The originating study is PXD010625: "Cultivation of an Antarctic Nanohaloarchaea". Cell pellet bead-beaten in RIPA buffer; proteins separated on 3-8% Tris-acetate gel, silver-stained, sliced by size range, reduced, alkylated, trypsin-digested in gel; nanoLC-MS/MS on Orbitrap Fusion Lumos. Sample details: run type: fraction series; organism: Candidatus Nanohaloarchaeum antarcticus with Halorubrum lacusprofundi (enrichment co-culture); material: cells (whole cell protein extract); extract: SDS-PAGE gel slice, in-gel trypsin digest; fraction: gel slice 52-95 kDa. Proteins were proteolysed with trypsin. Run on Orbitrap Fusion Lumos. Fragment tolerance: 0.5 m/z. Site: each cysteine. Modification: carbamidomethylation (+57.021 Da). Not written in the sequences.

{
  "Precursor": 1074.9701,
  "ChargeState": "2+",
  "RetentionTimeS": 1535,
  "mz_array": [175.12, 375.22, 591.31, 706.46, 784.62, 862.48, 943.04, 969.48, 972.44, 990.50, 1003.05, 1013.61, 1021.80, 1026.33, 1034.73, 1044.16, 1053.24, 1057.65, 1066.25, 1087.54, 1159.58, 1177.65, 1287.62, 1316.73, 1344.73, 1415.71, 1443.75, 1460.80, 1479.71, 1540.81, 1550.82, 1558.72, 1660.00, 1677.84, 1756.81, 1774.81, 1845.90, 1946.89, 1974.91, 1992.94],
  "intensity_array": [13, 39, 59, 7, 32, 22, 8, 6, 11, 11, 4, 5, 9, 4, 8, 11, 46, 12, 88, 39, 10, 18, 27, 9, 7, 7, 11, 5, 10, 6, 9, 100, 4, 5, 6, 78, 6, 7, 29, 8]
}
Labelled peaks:
- b14, 1558.72
- prec-H2O^2, 1066.25
- b16, 1774.81
- y5, 591.31
- y3, 375.22
- b9, 1087.54
- y14^2, 784.62
- b18, 1974.91
- b11, 1287.62
- y8, 862.48
- y11, 1177.65
- y1, 175.12
- b8, 972.44
- b13, 1443.75
- y13-NH3, 1479.71
- y11-H2O, 1159.58
- y12-NH3 or a12, 1316.73
- y14-NH3, 1550.82
- y17^2, 943.04
- b12, 1344.73
- a13, 1415.71
- y6, 706.46
- a18, 1946.89
- b17, 1845.90
- b14-H2O, 1540.81
- b16-H2O, 1756.81
Proposed peptides:
- YTSTEAYRDAEGVDTDAER (prob. 99%)
Modified residues: none
Formula: C88H133N25O38
Share of listed intensity explained: 83%
Precursor neutral mass: 2147.926 Da